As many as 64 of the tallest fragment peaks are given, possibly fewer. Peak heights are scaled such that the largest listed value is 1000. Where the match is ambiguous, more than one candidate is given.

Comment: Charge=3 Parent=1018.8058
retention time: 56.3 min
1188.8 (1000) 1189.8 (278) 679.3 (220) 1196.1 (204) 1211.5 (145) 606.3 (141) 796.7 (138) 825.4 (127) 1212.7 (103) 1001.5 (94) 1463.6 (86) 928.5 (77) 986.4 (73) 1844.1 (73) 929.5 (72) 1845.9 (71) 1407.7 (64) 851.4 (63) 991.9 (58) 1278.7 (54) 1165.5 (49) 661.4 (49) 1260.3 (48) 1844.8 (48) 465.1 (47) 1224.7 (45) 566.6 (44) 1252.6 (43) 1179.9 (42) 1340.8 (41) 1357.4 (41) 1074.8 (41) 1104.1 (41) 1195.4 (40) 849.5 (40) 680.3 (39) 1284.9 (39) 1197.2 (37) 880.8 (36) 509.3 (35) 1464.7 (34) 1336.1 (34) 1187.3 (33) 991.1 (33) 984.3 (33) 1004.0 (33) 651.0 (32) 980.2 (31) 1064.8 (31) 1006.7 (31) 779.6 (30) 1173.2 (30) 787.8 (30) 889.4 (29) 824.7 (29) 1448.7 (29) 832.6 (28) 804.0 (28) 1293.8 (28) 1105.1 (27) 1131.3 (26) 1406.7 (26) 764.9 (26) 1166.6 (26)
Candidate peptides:
#1 GLP(ox)GPP(ox)GAP(ox)GPQGFQGPPGEPGEP(ox)GGSGPMGPR, probability 0.30
Precursor neutral mass: 3053.396 Da
Peak labels:
y13++ 606.3
b8-H2O+ 661.4
b8+ 679.3
b8+ 13C 680.3
y17++ 796.7
y18++ 825.4
b10+ 849.5
y25++ 1188.8
y13+ 1211.5
y27++ 1252.6
b14+ 1278.7
y14+ 1340.8
b15+ 1406.7
b16+ 1463.6
b16+ 13C 1464.7
b20+ 1844.1

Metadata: Organism(s): Mus musculus. Experimental condition: strain: C57BL/6J; material: soleus muscle; treatment: hypergravity. Proteins were subjected to digestion with trypsin. Acquisition instrument: LTQ Orbitrap Elite. MS2 resolution: low (0.5 m/z tolerance).